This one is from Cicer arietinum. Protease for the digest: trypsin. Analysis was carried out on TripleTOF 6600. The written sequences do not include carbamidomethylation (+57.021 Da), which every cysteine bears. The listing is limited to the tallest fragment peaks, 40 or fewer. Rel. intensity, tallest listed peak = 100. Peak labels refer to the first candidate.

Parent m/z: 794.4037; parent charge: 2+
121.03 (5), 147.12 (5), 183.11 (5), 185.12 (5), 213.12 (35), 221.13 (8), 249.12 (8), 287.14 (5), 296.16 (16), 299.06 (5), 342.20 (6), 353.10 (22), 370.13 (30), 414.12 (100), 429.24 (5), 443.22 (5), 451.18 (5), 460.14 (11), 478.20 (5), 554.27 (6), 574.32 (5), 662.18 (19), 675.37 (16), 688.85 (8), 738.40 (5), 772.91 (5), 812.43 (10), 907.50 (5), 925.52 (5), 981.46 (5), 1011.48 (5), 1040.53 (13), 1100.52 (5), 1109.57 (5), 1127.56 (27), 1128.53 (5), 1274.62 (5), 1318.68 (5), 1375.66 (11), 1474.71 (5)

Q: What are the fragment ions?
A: y5+ = 574.32, y6+ +T = 675.37, y7+ +H = 812.43, y8+ +L = 925.52, y9+ +D = 1040.53, y10+ +S = 1127.56, y11+ +F = 1274.62, y12+ +T = 1375.66, b2+ +[Acetyl]-AV = 213.12, y4-NH3+ = 429.24, y8-H2O+ = 907.50, y10-H2O+ = 1109.57, b3-H2O+ = 296.16, b4-H2O+ = 443.22

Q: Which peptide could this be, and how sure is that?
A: [Acetyl]-AVTFSDLHTQEGLK [very high]

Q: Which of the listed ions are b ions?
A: b2.

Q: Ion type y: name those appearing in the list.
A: y5, y6, y7, y8, y9, y10, y11 and y12.

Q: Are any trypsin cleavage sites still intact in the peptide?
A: None were missed.